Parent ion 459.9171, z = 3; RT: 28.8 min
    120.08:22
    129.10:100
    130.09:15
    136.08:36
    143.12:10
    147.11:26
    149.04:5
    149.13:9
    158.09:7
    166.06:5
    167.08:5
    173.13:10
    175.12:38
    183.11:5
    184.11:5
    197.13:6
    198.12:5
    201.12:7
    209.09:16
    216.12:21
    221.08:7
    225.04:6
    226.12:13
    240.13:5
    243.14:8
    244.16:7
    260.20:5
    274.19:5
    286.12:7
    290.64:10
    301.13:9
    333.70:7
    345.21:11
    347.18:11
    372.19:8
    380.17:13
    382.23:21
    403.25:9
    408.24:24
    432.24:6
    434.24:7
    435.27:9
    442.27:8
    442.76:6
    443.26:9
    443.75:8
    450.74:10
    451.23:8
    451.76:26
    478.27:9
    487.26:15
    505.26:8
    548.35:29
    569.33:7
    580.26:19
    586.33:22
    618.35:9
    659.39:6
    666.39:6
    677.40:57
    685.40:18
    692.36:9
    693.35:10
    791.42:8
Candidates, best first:
1. KNCPHIVVGTPGR	99%
Theoretical neutral mass: 1376.7347 Da
Matched intensity: 20%
Cleavages seen: 6 of 12
Protein match: Spliceosome RNA helicase DDX39B (DDX39B, Q13838)
Residues: 163-175
Species: Homo sapiens
Order taken from the database: K1-N2, C3-H5, G9-G12
Interpreted peaks: 158.09 y1-NH3 | 175.12 y1 | 226.12 b2-NH3 | 243.14 b2 | 290.64 b5++ | 347.18 b6++ | 487.26 y5 | 580.26 b5 | 586.33 y6 | 685.40 y7 | 693.35 b6

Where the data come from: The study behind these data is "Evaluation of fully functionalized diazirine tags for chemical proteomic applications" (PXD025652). The sample analysed here came from Homo sapiens. Digestion of the proteins employed trypsin. Setup: Orbitrap Fusion Lumos, HCD.